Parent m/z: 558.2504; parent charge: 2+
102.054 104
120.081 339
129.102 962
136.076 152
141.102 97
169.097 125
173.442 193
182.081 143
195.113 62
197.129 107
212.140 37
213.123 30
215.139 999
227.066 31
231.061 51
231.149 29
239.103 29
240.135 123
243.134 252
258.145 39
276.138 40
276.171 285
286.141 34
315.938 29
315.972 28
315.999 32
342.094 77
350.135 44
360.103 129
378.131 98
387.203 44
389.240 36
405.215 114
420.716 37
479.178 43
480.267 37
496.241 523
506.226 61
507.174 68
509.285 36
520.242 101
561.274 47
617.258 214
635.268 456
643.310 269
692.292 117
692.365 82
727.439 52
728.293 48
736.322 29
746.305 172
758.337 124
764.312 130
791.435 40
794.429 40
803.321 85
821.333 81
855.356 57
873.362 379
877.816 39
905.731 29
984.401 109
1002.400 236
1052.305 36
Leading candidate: LEDDFKEGY
Probability: 99%
PTMs: none; Elemental formula: C50H70N10O19; Precursor mass error: +3.9 ppm; Observed mass: 1114.486 Da; Order taken from the database: K6-E7
Assignments: immonium E 102.054 | immonium F 120.081 | immonium Y 136.076 | y1 182.081 | a2 215.139 | internal DD 231.061 | y2 239.103 | internal KE-H2O 240.135 | b2 243.134 | internal KE 258.145 | internal FK 276.171 | internal EDD-H2O 342.094 | y3-H2O 350.135 | internal EDD 360.103 | internal DDF 378.131 | internal FKE-H2O 387.203 | internal FKE 405.215 | y4 496.241 | internal DDFK 506.226 | internal EDDF 507.174 | internal DFKE 520.242 | y5 643.310 | y6 758.337 | y7-H2O 855.356 | y7 873.362 | y8-H2O 984.401 | y8 1002.400

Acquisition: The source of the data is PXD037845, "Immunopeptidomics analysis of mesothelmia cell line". organism=Homo sapiens. HLA class I immunopeptidome of a patient-derived epithelioid mesothelioma cell line, explored to find candidate tumor antigens (cancer testis antigens, endogenous retrovirus-derived and modified peptides) for vaccines. HLA-I peptides were immunoprecipitated from one cell line and fractionated into 10 pooled RP-HPLC fractions, each analysed by LC-MS/MS. Take into account that no protease digestion was applied to these peptides. MS used: Orbitrap Fusion.